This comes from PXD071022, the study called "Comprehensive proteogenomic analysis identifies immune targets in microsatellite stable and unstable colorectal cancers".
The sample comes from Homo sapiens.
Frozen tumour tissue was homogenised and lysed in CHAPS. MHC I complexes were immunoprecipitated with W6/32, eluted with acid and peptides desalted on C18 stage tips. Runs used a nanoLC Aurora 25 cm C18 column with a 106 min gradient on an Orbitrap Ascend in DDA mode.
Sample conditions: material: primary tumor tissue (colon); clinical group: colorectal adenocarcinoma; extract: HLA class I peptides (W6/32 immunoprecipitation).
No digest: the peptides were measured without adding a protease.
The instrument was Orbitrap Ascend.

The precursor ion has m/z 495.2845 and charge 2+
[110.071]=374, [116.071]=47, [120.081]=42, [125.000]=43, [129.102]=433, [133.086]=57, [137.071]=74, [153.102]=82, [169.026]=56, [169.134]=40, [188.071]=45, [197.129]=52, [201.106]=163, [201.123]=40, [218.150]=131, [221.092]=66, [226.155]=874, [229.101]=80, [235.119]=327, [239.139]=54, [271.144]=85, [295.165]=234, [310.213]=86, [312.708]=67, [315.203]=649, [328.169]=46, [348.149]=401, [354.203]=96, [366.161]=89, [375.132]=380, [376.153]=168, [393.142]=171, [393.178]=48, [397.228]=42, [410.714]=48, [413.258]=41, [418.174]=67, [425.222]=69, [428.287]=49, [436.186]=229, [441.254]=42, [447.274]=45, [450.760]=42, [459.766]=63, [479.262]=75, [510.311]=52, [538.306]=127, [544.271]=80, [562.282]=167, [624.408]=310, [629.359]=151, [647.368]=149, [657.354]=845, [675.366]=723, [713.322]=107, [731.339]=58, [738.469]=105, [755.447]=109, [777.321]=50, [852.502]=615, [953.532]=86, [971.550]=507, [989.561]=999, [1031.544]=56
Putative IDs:
#1 HPMPVLPKA	secure
Modified residues: none
Elemental formula: C46H76N12O10S
Explained intensity: 66%
Bond coverage: 7 of 8
Protein match: RNA polymerase II subunit A C-terminal domain phosphatase (CTDP1, Q9Y5B0)
Observed mass: 988.554 Da
Interpreted peaks: 989.561 is parent, 226.155 is int. PK, 657.354 is b6-H2O, 675.366 is b6, 315.203 is y3, 852.502 is y8, 348.149 is b3-H2O, 110.071 is immonium H, 235.119 is b2, 624.408 is y6, 562.282 is b5, 201.106 is int. PM-CO, 647.368 is a6, 218.150 is y2, 538.306 is int. PMPVL, 755.447 is y7, 366.161 is b3, 310.213 is int. PVL, 544.271 is b5-H2O, 229.101 is int. PM, 425.222 is int. PMPV, 312.708 is y6++, 197.129 is int. PV, 428.287 is y4, 328.169 is int. MPV, 441.254 is int. MPVL, 450.760 is b8++, 169.134 is int. PV-CO, 201.123 is y2-NH3